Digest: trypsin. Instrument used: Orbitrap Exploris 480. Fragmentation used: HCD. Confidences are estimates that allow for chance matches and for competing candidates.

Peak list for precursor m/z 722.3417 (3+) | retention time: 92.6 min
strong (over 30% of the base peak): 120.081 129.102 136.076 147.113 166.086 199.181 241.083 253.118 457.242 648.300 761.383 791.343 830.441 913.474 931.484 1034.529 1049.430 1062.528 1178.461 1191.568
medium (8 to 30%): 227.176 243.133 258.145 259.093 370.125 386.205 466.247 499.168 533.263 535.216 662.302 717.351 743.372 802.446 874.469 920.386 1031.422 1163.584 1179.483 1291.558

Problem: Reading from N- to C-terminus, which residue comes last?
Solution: Lysine, written K.

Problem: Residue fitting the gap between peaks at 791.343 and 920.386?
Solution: The gap is 129.043, which matches glutamate (E), residue mass 129.043.

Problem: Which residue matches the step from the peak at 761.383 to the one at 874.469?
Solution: Gap 113.086: leucine or isoleucine (L/I), residue mass 113.084.

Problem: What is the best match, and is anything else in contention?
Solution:
1) IIDTGGGFILEEEEEEEQK, 0.99

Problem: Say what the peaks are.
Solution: y1 = 147.113, y4 = 533.263, y5 = 662.302, y6 = 791.343, y7 = 920.386, y8 = 1049.430, y9 = 1178.461, y10 = 1291.558, b2 = 227.176, b8 = 761.383, b9 = 874.469, y1-H2O = 129.102, y2-NH3 = 258.145, y3-H2O = 386.205, y8-H2O = 1031.422, b8-H2O = 743.372, a2 = 199.181, imm(F) = 120.081

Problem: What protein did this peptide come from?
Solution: DNA repair protein complementing XP-A cells (XPA, P23025), residues 68 to 86.

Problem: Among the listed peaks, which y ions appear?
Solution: y1, y4, y5, y6, y7, y8, y9 and y10.

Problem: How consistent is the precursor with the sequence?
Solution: That is an error of -1.2 ppm, since the calculated m/z is 722.3426.

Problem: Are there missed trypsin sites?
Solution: It has none.